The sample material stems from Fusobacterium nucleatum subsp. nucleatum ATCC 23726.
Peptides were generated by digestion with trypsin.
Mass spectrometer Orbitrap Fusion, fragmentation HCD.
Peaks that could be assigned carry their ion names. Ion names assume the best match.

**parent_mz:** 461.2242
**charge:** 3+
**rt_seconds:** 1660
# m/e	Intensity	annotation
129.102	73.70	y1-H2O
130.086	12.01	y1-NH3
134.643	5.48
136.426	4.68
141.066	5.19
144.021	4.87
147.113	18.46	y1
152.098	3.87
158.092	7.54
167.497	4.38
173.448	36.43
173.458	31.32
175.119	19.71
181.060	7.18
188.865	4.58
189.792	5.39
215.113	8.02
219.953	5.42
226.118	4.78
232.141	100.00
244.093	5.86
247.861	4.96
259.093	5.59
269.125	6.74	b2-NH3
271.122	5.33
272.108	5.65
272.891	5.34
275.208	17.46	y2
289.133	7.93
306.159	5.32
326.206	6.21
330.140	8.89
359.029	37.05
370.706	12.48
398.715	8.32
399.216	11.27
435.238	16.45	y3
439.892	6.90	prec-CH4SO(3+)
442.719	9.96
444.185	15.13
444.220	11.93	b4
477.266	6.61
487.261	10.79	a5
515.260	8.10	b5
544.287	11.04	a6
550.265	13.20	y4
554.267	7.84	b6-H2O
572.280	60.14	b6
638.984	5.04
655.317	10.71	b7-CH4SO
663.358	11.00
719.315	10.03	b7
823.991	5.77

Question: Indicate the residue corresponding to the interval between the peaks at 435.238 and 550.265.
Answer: Here the gap is 115.027, a match for aspartate (D) with its residue mass of 115.027.

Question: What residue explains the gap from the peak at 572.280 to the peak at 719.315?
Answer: A residue mass of 147.035, that of methionine (M) with oxidation, matches the observed gap of 147.035.

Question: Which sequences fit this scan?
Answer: ERTGAGM[Oxidation]LDC[Carbamidomethyl]KK
P(correct): 99%

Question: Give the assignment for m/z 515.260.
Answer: It is b5 at m/z 515.260: the first 5 residues (ERTGA), charge 1+.

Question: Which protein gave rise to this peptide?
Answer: Elongation factor Ts (tsf, Q8R600), residues 14 to 25.

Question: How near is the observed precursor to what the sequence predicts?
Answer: Taking 461.2236 as the calculated m/z, the error equals +1.3 ppm.

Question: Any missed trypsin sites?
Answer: 2; cleavage was missed after R2 and K11.